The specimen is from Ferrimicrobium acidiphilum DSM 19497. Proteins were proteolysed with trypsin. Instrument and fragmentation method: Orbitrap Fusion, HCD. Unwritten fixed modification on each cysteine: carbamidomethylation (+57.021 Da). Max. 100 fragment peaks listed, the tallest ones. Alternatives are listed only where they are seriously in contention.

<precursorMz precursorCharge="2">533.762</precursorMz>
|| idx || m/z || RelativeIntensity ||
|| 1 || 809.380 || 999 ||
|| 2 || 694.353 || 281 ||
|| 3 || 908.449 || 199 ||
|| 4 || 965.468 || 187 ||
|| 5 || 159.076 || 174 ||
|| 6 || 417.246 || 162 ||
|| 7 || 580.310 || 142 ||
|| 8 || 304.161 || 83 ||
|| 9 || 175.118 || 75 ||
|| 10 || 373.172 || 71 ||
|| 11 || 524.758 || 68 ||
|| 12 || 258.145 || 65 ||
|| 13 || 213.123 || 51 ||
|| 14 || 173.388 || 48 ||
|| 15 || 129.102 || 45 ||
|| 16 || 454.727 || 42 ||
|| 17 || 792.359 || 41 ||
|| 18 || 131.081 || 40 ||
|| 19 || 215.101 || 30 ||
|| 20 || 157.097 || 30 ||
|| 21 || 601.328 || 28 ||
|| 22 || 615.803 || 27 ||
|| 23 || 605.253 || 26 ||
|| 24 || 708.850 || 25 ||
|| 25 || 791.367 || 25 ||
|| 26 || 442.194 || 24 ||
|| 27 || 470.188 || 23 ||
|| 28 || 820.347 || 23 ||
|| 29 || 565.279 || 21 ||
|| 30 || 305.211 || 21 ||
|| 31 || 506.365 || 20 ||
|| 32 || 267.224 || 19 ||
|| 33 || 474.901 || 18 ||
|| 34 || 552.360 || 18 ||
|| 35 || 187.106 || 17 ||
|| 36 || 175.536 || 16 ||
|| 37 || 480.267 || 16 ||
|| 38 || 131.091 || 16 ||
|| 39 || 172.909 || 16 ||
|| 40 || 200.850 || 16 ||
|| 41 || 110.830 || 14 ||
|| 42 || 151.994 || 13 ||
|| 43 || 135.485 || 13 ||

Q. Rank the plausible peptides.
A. TGVDNYLER
Chance of being right: 99%

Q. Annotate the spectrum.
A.
y(6)	809.380
y(5)	694.353
y(7)	908.449
y(8)	965.468
b(2)	159.076
y(3)	417.246
y(4)	580.310
y(2)	304.161
y(1)	175.118
b(4)	373.172
prec-H2O²⁺	524.758
b(3)	258.145
int GV-CO	129.102
y(7)²⁺	454.727
y(6)-NH3	792.359
a(2)	131.081
int VD	215.101
int GV	157.097
y(6)-H2O	791.367
b(5)-NH3	470.188
int VD-CO	187.106

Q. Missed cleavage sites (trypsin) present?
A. No missed cleavages.

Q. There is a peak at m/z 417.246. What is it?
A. The ion observed at m/z 417.246 is y(3). It represents the last 3 residues (LER), charge 1+.